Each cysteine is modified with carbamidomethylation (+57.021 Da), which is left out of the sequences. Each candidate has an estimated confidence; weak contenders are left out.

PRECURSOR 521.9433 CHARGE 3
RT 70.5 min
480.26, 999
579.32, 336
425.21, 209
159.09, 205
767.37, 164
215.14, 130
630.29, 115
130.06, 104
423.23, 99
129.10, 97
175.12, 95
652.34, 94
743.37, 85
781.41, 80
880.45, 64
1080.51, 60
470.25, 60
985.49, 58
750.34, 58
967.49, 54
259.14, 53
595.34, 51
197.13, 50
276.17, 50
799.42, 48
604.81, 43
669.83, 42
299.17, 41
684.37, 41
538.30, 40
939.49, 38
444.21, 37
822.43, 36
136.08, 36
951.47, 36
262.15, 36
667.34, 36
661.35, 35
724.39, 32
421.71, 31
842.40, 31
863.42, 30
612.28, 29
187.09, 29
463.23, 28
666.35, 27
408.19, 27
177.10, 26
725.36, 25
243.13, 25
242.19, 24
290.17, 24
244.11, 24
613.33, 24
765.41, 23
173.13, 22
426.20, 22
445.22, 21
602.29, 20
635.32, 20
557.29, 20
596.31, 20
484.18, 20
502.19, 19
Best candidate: IGQLNSAIDNIYSR
ID confidence: fairly confident, 85%
Molecular formula: C67H110N20O23 | Monoisotopic mass: 1562.8053 Da | Precursor error: +1.8 ppm | Share of listed intensity explained: 23% | Order taken from the database: I1-Q3, L4-S6
Fragment matches:
y3	425.21
y6	767.37
y1	175.12
y5	652.34
y7	880.45
y6-NH3	750.34
b3	299.17
b7	684.37
y4	538.30
Y immonium	136.08
y2	262.15
b7-NH3	667.34
y7-NH3	863.42
b7-H2O	666.35
y3-NH3	408.19
b6	613.33
y5-NH3	635.32
b6-NH3	596.31
Likely co-fragmented peptide: EILKEEGWVGFTR (3+, m/z 521.94): b2 243.13, y2 276.17, y3 423.23, y4 480.26, y5 579.32, y6 765.41, b7 799.42, y7 822.43, y8 951.47, b8 985.49, y9 1080.51

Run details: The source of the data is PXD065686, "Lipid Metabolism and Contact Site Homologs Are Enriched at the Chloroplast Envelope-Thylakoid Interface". Organism: Lathyrus oleraceus. Conditions of this sample: material: chloroplast membrane fraction; extract: sucrose gradient membrane fraction, in-gel tryptic digest. Digest: trypsin. Source instrument: Orbitrap Eclipse.